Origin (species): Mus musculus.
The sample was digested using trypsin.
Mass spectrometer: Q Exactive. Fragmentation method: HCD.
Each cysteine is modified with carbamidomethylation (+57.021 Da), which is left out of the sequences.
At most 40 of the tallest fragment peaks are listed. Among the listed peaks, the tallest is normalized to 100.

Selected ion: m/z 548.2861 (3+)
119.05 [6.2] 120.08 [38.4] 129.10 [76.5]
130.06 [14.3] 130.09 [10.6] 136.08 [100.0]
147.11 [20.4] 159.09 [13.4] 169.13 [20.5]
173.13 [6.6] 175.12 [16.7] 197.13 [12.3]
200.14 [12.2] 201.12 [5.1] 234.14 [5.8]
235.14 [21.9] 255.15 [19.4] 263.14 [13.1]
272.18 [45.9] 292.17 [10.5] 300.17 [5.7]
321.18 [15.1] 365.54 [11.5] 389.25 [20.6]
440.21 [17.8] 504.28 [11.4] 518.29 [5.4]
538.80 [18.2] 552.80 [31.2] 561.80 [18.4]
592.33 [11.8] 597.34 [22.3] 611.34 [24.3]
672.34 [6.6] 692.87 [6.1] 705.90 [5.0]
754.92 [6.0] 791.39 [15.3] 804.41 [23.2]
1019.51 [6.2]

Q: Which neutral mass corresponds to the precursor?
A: Subtract 1.00728 from the m/z and multiply the result by 3: 1641.836 Da.

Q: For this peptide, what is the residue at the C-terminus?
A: Lysine, written K.

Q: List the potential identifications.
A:
1. WLPVQDLGTEDK(gg)K (0.99)

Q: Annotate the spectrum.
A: y1-H2O (129.10) | y1-NH3 (130.09) | y1 (147.11) | imm W (159.09) | a2 (272.18) | b2 (300.17) | y2 (389.25) | internal PVQD (440.21) | y3 (504.28) | y11++ (672.34) | y6 (791.39) | y8 (1019.51)

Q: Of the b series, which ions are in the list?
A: b2.

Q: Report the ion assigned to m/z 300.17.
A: The peak at m/z 300.17 is b2: the first 2 residues (WL), charge 1+.

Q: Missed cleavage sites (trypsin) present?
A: Zero missed sites.